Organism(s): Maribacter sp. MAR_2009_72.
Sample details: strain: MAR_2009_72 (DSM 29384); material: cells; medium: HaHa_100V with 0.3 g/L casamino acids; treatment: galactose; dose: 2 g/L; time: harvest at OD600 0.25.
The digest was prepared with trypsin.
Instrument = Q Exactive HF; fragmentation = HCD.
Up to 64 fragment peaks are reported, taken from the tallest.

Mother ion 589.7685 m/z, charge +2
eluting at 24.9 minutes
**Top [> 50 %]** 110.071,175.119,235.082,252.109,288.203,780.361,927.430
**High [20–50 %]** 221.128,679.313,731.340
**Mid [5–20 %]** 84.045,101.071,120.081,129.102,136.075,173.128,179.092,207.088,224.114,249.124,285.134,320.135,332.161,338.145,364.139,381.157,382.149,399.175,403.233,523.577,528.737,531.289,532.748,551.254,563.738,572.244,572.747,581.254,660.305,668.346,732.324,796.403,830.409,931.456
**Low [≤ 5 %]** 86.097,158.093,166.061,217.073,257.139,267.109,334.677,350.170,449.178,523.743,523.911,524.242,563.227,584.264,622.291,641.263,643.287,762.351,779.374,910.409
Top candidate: NHFTGANFDR - 0.99
Modifications: none; Mass error: -3.4 ppm; Explained intensity: 56%; Neutral mass: 1177.522 Da
Fragment assignments: 252.109 b2+, 235.082 b2-NH3+, 927.430 y8+, 780.361 y7+, 110.071 Imm-H, 175.119 y1+, 679.313 y6+, 399.175 b3+, 224.114 a2+, 532.748 y9++, 581.254 prec-NH3++, 382.149 b3-NH3+, 285.134 int. HF, 120.081 Imm-F, 551.254 y4+, 910.409 y8-NH3+, 524.242 y9-H2O++ 13C, 158.093 y1-NH3+, 257.139 int. HF-CO, 622.291 y5+, 523.743 y9-H2O++, 762.351 y7-H2O+
Another precursor seems to contribute: TFTVAQENNR (2+), giving 249.124 b2+, 350.170 b3+, 660.305 y5+, 731.340 y6+, 830.409 y7+, 931.456 y8+